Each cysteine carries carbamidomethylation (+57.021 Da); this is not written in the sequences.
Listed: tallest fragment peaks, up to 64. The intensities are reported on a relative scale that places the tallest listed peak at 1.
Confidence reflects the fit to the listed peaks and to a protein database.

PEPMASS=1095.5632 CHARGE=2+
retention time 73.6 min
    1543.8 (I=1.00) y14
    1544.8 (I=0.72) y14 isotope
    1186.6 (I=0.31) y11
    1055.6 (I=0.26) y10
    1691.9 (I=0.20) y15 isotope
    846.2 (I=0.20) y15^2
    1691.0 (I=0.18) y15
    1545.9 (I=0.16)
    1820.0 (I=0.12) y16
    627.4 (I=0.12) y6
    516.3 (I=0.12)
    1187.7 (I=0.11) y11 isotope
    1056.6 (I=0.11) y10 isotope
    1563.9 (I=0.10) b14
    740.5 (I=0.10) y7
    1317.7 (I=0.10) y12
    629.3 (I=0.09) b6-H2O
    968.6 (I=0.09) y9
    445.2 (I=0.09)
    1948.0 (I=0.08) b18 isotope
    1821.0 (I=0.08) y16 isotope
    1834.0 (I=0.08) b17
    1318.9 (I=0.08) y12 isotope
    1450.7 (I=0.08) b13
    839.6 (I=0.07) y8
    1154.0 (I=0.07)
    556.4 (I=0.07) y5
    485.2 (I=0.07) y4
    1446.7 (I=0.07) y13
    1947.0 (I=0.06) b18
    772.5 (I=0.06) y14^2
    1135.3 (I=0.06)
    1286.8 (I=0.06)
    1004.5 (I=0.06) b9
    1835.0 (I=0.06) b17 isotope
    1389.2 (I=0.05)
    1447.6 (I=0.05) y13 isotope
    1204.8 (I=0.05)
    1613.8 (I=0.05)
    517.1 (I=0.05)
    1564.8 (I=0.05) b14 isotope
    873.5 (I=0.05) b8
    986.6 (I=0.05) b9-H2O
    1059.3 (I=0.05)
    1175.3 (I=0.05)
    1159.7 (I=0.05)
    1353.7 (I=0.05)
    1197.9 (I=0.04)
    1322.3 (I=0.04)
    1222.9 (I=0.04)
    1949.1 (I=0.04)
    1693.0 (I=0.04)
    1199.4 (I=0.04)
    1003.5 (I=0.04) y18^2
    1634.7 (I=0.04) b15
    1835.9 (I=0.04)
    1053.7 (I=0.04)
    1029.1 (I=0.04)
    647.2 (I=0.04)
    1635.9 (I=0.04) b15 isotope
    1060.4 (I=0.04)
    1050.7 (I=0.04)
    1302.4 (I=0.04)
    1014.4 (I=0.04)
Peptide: ALSVEFPEMMSEVIAAQLPK
Posterior probability: 0.99
Calculated monoisotopic mass: 2189.1112 Da | Precursor error: +0.3 ppm | From protein: Progesterone receptor (PGR, P06401) | Location: 900-919 | Order taken from the database: A1-L2, S3-V4, P19-K20

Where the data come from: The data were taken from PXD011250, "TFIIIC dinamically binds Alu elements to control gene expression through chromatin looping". Species: Homo sapiens. The proteins were cleaved with trypsin. The mass spectrometer used was LTQ Orbitrap Velos, with CID as the fragmentation method. The fragment scans are low resolution (about ±0.5 m/z).